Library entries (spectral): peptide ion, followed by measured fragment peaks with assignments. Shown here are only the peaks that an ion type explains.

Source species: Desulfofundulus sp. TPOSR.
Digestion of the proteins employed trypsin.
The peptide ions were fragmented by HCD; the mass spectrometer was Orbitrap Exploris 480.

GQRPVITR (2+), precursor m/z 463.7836
[112.088, 11] immonium R-NH3;[158.093, 10] a(2);[175.120, 49] y(1);[186.089, 19] b(2);[259.141, 14] y(2)-NH3;
[276.168, 8] y(2);[293.190, 5] y(5)++;[325.164, 7] b(3)-NH3;[342.189, 28] b(3);[362.726, 6] y(6)-NH3++;
[371.239, 5] y(6)++;[389.252, 10] y(3);[454.778, 8] p-H2O++;[455.271, 22] p-NH3++;[538.309, 16] b(5);
[585.374, 100] y(5);[623.396, 13] a(6);[651.394, 29] b(6);[724.453, 28] y(6)-NH3;[734.430, 7] b(7)-H2O;
[752.444, 15] b(7)
Conf.: 98%

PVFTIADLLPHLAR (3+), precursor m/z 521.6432
[120.081, 7] immonium F;[169.134, 47] a(2);[197.130, 25] b(2);[297.181, 30] y(5)++;[300.158, 10] int(IAD);
[344.199, 15] b(3);[496.295, 7] y(4);[593.353, 100] y(5);[706.439, 16] y(6);[744.394, 20] b(7);
[819.531, 11] y(7);[934.553, 13] y(8);[1005.586, 29] y(9);[1118.677, 9] y(10)
Conf.: 99%

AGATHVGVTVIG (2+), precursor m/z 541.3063
[110.072, 6] immonium H;[173.129, 5] int(VT-CO);[185.166, 6] int(VI-CO);[189.124, 65] y(2);[201.124, 6] int(VT);
[213.161, 6] int(VI);[388.708, 24] b(9)-H2O++;[397.712, 11] b(9)++;[410.219, 5] a(5);[438.208, 13] b(5);
[509.287, 6] a(6);[537.279, 36] b(6);[594.301, 15] b(7);[665.378, 8] a(8);[693.369, 43] b(8);
[776.408, 100] b(9)-H2O;[794.420, 69] b(9);[865.493, 10] a(10);[875.477, 85] b(10)-H2O;[893.488, 59] b(10)
Conf.: 99%